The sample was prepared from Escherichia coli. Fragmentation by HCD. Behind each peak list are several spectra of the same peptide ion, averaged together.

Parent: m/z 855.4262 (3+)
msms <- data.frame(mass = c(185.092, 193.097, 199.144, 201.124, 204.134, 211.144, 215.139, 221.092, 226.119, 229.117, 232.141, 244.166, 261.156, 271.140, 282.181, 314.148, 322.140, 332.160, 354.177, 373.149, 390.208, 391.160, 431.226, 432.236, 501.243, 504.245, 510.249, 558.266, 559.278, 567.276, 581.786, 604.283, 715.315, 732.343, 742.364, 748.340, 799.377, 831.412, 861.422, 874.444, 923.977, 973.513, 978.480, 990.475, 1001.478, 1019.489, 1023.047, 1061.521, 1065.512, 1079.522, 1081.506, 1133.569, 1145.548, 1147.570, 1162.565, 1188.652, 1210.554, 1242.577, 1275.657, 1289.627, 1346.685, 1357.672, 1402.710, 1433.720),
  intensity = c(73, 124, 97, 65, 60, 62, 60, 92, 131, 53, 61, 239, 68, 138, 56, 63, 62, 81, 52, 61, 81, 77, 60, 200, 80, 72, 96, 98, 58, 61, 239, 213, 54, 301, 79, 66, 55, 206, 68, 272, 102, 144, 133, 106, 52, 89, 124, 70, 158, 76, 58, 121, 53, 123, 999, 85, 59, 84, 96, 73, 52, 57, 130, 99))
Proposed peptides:
* GVNPQQEQHLSALPSFVQGDAWR [confident]
Molecular formula: C113H170N34O35 | Calculated monoisotopic mass: 2563.2568 Da | Cleavages seen: 11 of 22 | Order not fixed by the main ion series: G1-N3, P4-L10, G19-D20, A21-R23
Fragment assignments: 185.092: int PS, 201.124: int LS, 211.144: int LP, 226.119: int PQ, 271.140: b3, 282.181: int ALP, 314.148: int PSF-18, 332.160: int PSF, 354.177: int PQQ, 373.149: int DAW, 431.226: int PSFV, 432.236: y3, 581.786: y10(2+), 604.283: y5, 715.315: y6-17, 732.343: y6, 748.340: int PQQEQH, 831.412: y7, 978.480: y8, 1065.512: y9, 1145.548: y10-17, 1147.570: y20(2+), 1162.565: y10, 1275.657: y11, 1289.627: b12, 1346.685: y12, 1402.710: b13, 1433.720: y13